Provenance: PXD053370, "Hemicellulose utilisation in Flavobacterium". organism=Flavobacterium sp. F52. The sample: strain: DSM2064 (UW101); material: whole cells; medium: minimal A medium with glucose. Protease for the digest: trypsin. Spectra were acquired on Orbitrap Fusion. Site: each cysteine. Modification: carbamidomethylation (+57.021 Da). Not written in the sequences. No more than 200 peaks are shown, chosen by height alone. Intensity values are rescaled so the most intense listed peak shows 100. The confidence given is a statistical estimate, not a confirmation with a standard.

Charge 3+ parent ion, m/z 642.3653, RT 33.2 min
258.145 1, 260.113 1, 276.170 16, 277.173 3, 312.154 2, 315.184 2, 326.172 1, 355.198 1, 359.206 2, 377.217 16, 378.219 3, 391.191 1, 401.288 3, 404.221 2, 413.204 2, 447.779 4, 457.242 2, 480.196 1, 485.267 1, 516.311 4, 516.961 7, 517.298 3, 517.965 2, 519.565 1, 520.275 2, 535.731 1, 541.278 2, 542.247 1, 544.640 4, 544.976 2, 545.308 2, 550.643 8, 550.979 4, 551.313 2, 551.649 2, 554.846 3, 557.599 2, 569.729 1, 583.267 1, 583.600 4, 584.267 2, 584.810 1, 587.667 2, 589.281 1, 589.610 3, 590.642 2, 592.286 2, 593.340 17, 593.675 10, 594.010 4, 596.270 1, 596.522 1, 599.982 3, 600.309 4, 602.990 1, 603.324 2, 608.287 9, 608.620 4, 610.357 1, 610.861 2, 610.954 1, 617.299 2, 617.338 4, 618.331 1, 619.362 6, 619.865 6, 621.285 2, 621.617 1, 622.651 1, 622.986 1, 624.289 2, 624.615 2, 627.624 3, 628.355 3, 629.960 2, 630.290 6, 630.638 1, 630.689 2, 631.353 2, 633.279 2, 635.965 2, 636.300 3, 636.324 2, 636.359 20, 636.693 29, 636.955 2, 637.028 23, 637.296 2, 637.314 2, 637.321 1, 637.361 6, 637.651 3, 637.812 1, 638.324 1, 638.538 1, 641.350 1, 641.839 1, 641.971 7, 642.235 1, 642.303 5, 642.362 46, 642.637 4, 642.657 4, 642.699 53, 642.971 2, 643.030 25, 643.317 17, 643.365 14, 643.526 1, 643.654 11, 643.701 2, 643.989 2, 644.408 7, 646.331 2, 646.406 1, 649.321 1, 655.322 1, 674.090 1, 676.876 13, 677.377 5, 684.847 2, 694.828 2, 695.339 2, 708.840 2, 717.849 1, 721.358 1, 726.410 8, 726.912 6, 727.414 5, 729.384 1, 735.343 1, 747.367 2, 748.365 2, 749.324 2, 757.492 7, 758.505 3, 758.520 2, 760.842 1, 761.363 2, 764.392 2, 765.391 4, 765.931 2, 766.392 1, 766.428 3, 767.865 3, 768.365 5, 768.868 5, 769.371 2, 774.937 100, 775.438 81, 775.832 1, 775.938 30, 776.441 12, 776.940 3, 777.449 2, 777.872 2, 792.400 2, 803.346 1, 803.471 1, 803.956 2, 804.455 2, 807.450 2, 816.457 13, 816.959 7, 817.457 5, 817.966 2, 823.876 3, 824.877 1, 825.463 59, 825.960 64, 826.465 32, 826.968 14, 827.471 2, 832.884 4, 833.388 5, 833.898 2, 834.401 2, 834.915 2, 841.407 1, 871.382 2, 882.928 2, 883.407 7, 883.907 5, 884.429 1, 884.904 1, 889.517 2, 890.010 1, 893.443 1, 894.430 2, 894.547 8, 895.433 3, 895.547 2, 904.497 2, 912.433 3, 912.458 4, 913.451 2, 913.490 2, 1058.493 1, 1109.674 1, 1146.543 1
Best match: FKTPVDETLHLKDIIR - 0.99
Modified residues: none
Monoisotopic mass: 1924.0782 Da
Explained intensity: 71%
Observed mass: 1924.074 Da
Order not shown by the fragments: T8-L9, I14-R16
Explained peaks: 401.29 (y3); 516.31 (y4); 644.41 (y5); 757.49 (y6); 894.55 (y7); 447.78 (y7(2+)); 554.85 (y9(2+)); 619.36 (y10(2+)); 676.88 (y11(2+)); 726.41 (y12(2+)); 774.94 (y13(2+)); 516.96 (y13(3+)); 825.46 (y14(2+)); 550.64 (y14(3+)); 889.52 (y15(2+)); 593.34 (y15(3+)); 276.17 (b2); 377.22 (b3); 584.81 (b10(2+)); 610.36 (y10-H2O(2+)); 610.86 (y10-NH3(2+)); 765.93 (y13-H2O(2+)); 766.43 (y13-NH3(2+)); 816.46 (y14-H2O(2+)); 359.21 (b3-H2O); 457.24 (b4-NH3); 636.36 (prec-H2O(3+)); 636.69 (prec-NH3(3+)); 642.36 (prec(3+)); 312.15 (int(PVD)); 413.20 (int(TPVD)); 542.25 (int(PVDET)); 277.17 (b2 M+1); 378.22 (b3 M+1); 517.30 (y13(3+) M+1); 550.98 (y14(3+) M+1); 551.31 (y14(3+) M+2); 551.65 (y14(3+) M+3); 593.68 (y15(3+) M+1); 594.01 (y15(3+) M+2); 619.87 (y10(2+) M+1); 637.03 (prec-NH3(3+) M+1); 642.70 (prec(3+) M+1); 643.03 (prec(3+) M+2); 643.37 (prec(3+) M+3); 677.38 (y11(2+) M+1); 726.91 (y12(2+) M+1); 727.41 (y12(2+) M+2); 775.44 (y13(2+) M+1); 775.94 (y13(2+) M+2); 776.44 (y13(2+) M+3); 816.96 (y14-H2O(2+) M+1); 817.46 (y14-H2O(2+) M+2); 817.97 (y14-H2O(2+) M+3); 825.96 (y14(2+) M+1); 826.47 (y14(2+) M+2); 826.97 (y14(2+) M+3); 895.55 (y7 M+1)